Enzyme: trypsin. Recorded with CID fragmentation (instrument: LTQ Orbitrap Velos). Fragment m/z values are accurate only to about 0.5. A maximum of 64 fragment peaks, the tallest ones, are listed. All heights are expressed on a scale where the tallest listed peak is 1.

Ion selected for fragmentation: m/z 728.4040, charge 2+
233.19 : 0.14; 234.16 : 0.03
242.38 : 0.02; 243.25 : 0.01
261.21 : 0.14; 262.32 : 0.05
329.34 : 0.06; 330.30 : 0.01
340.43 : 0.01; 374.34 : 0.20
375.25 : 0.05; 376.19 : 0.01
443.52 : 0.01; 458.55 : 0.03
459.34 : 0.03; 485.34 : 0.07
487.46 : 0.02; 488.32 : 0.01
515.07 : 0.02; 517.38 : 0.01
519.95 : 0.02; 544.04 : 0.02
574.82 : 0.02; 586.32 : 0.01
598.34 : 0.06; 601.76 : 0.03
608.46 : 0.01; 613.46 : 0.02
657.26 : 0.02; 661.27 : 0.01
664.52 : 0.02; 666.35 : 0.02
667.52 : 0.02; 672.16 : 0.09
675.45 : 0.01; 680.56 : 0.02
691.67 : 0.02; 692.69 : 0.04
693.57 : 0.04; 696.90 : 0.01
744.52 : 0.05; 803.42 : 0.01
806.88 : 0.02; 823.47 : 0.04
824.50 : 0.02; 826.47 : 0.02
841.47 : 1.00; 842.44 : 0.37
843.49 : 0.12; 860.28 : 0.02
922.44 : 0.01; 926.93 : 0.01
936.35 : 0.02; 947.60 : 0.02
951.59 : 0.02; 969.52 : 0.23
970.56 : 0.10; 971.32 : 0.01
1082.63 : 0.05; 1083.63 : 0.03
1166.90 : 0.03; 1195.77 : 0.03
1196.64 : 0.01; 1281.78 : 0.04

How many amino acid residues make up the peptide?
A total of 12 residues.

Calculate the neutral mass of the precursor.
Subtract 1.00728 from the m/z and multiply the result by 2: 1454.793 Da.

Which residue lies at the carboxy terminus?
Arginine, i.e. R.

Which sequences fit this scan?
LFIIKPSGFYDR (confidence 0.99)

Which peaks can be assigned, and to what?
mz,ion
233.19,a2
261.21,b2
374.34,b3
375.25,b3 iso1
459.34,a4
485.34,y8^2
487.46,b4
672.16,y11^2
744.52,y6
823.47,y7-18
841.47,y7
842.44,y7 iso1
951.59,y8-18
969.52,y8
970.56,y8 iso1
1082.63,y9
1083.63,y9 iso1
1166.90,b10
1195.77,y10
1196.64,y10 iso1
1281.78,b11

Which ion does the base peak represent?
For m/z 841.47, the assignment is y7: the last 7 residues (PSGFYDR), charge 1+.

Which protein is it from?
NADH dehydrogenase [ubiquinone] 1 beta subcomplex subunit 5, mitochondrial (NDUFB5, A0A8D0U647), residues 54 to 65.

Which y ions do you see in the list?
y6, y7, y8, y9, y10 and y11.

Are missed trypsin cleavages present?
Zero missed sites.